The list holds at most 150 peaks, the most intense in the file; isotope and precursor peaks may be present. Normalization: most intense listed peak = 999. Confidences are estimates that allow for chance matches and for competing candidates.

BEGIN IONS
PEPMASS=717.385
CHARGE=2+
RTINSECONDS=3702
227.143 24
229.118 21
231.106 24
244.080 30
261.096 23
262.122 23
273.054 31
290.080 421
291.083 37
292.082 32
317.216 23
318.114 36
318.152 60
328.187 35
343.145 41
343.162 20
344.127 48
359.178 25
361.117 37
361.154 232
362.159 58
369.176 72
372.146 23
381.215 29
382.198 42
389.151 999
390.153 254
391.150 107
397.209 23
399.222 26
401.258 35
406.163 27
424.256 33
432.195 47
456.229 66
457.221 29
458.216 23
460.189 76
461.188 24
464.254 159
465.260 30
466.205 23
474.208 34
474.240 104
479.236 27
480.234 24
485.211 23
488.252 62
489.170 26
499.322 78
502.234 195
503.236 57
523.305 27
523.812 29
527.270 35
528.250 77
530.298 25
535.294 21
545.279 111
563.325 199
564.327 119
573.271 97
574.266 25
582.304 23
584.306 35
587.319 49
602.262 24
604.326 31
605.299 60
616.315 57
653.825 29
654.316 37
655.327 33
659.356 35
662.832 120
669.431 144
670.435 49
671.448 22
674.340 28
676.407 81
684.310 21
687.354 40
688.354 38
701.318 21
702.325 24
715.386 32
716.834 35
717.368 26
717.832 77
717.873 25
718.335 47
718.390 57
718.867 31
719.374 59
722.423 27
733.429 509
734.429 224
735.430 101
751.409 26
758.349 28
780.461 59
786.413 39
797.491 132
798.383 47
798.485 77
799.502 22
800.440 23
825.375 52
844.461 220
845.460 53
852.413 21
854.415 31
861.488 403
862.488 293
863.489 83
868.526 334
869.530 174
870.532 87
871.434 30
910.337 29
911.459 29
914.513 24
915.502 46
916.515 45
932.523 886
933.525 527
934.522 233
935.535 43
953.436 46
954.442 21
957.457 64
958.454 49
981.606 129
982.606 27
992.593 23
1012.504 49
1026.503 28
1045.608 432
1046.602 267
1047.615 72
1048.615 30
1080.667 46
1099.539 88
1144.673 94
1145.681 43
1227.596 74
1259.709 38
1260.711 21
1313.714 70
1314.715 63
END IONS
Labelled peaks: 317.216: y3+ +AVK, 464.254: y4+ +M(ox), 563.325: y5+ +V, 676.407: y6+ +I, 733.429: y7+ +G, 861.488: y8+ +Q, 932.523: y9+ +A, 1045.608: y10+ +I, 523.305: y10++, 1144.673: y11+ +V, 1259.709: y12+ +D, 290.080: b2+ +C(pam)D, 389.151: b3+ +V, 502.234: b4+ +I, 573.271: b5+ +A, 758.349: b7+ +QG, 871.434: b8+ +I, 499.322: y5-CH4SO+, 669.431: y7-CH4SO+, 797.491: y8-CH4SO+, 844.461: y8-NH3+, 868.526: y9-CH4SO+, 915.502: y9-NH3+, 981.606: y10-CH4SO+, 684.310: b6-NH3+, 854.415: b8-NH3+, 361.154: a3+, 474.240: a4+, 545.279: a5+, 328.187: int DVI, 399.222: int DVIA, 291.083: b2+ M+1, 362.159: a3+ M+1, 390.153: b3+ M+1, 465.260: y4+ M+1, 503.236: b4+ M+1, 523.812: y10++ M+1, 564.327: y5+ M+1, 670.435: y7-CH4SO+ M+1, 734.429: y7+ M+1, 735.430: y7+ M+2, 845.460: y8-NH3+ M+1, 862.488: y8+ M+1, 863.489: y8+ M+2, 869.530: y9-CH4SO+ M+1, 870.532: y9-CH4SO+ M+2, 933.525: y9+ M+1, 934.522: y9+ M+2, 982.606: y10-CH4SO+ M+1, 1046.602: y10+ M+1, 1145.681: y11+ M+1, 1260.711: y12+ M+1
Peptide call: C(pam)DVIAQGIVM(ox)AVK
Confidence: 0.99
Other candidates: n/a
Intensity explained: 70% | From protein: Succinate--CoA ligase [ADP-forming] subunit beta, mitochondrial (SUCLA2, Q9P2R7) | Protein positions: 384-396 | Species: Homo sapiens

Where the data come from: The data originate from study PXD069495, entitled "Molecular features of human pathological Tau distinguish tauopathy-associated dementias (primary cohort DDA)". Source organism: Homo sapiens. Sample details: material: cerebral cortex; clinical group: chronic traumatic encephalopathy; extract: sarkosyl-insoluble fraction. Proteolysis was carried out with trypsin. The instrument in this experiment was timsTOF Pro.